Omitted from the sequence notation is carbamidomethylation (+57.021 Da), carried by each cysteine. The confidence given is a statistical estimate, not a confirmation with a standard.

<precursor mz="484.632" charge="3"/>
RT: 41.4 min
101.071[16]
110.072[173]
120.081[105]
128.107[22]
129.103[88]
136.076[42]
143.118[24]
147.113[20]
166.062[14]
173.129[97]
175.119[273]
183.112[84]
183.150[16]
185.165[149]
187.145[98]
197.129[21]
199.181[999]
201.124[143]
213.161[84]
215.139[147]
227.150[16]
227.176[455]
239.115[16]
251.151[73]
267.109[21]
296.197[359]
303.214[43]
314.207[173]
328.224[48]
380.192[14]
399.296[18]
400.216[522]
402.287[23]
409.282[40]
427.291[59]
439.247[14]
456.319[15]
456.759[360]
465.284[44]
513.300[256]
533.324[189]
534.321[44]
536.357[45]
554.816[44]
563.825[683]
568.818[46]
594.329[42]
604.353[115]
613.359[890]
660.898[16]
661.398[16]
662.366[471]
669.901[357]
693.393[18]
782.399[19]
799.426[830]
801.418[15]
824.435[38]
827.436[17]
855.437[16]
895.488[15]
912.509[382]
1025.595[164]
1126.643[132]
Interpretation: ILVTLLHEMVKR
Assignment confidence: confident, 99%
Elemental formula: C66H118N18O16S | Intensity explained: 93% | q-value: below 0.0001 | Order not fixed by the main ion series: none
Ions assigned:
mz,ion
110.072,H immonium
173.129,int(VT-CO)
175.119,y1
183.112,int(VT-H2O)
185.165,int(LV-CO)
187.145,int(TL-CO)
197.129,int(TL-H2O)
199.181,a2
201.124,int(VT)
213.161,int(LV)
215.139,int(TL)
227.176,b2
239.115,int(HE-CO)
251.151,int(LH)
267.109,int(HE)
296.197,int(LVT-H2O)
303.214,y2
314.207,int(LVT)
328.224,int(TLL)
380.192,int(LHE)
399.296,a4
400.216,y6++
402.287,y3
409.282,b4-H2O
427.291,b4
456.759,y7++
465.284,int(TLLH)
513.300,y8++
533.324,y4
554.816,y9-H2O++
563.825,y9++
604.353,y10-H2O++
613.359,y10++
660.898,y11-H2O++
661.398,y11-H2O++ 13C
662.366,y5
669.901,y11++
782.399,y6-NH3
799.426,y6
895.488,y7-NH3
912.509,y7
1025.595,y8
1126.643,y9

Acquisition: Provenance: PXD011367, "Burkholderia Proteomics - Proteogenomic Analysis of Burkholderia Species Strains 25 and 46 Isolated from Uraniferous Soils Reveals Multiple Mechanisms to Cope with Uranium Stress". The analysed material came from Burkholderia sp. H5.7(2011). Two Burkholderia strains isolated from uranium-contaminated soil were grown in microcosms with or without uranyl nitrate to study how they cope with uranium stress. Cell proteomes from treated and untreated cultures at day 1, the time of maximum uranium depletion, were compared by label-free shotgun proteomics alongside genome sequencing. The sample: strain: SRS-46; genome: SAMN08567954; material: cells; treatment: untreated (no uranium); dose: 0 µM uranium; time: 1 day; medium: 4 M medium with 0.04% yeast extract. The protein sample was treated with trypsin for digestion. Data were collected on Q Exactive.